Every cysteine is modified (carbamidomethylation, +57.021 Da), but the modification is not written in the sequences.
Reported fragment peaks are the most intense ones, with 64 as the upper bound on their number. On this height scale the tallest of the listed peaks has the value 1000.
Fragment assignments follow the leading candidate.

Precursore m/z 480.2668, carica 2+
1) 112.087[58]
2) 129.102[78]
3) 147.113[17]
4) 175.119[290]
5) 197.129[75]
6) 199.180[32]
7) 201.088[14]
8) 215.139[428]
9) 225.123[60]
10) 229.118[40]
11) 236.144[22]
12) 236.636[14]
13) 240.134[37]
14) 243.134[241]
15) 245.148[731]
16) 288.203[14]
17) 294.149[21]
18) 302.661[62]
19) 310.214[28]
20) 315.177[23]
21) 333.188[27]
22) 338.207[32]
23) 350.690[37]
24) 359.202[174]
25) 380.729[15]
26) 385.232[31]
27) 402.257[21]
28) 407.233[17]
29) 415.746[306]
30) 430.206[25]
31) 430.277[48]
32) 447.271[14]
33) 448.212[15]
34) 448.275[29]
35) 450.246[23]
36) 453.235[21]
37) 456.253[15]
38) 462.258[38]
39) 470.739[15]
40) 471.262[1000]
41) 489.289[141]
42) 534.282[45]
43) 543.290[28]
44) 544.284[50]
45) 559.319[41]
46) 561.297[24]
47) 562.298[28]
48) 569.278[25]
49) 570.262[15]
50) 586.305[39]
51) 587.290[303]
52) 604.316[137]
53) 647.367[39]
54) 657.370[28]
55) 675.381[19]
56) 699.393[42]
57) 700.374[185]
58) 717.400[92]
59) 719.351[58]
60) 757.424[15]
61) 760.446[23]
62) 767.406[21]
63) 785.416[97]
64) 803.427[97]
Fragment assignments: 112.09 = Imm-R-NH3 | 175.12 = y(1) | 215.14 = a(2) | 225.12 = b(2)-H2O | 229.12 = int ID | 236.14 = y(4)-H2O(2+) | 236.64 = y(4)-NH3(2+) | 243.13 = b(2) | 245.15 = y(4)(2+) | 294.15 = y(5)-NH3(2+) | 302.66 = y(5)(2+) | 315.18 = int SAR | 338.21 = b(3)-H2O | 350.69 = y(6)-NH3(2+) | 359.20 = y(6)(2+) | 385.23 = y(3)-NH3 | 402.26 = y(3) | 407.23 = y(7)-NH3(2+) | 415.75 = y(7)(2+) | 430.21 = int DSAR | 453.24 = b(4)-H2O | 471.26 = p-H2O(2+) | 489.29 = y(4) | 586.31 = y(5)-H2O | 587.29 = y(5)-NH3 | 604.32 = y(5) | 699.39 = y(6)-H2O | 700.37 = y(6)-NH3 | 717.40 = y(6) | 757.42 = a(7) | 767.41 = b(7)-H2O | 785.42 = b(7)
Peptide candidates:
1. ELIDSARR (very strong)
Modified residues: none
Monoisotopic mass: 958.5196 Da
Precursor error: -0.6 ppm
Intensity explained: 82%
Backbone bonds with an ion: 6 of 7

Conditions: Recorded for this sample: run type: standard. Tandem mass spectra were obtained by HCD. Material: synthetic peptides.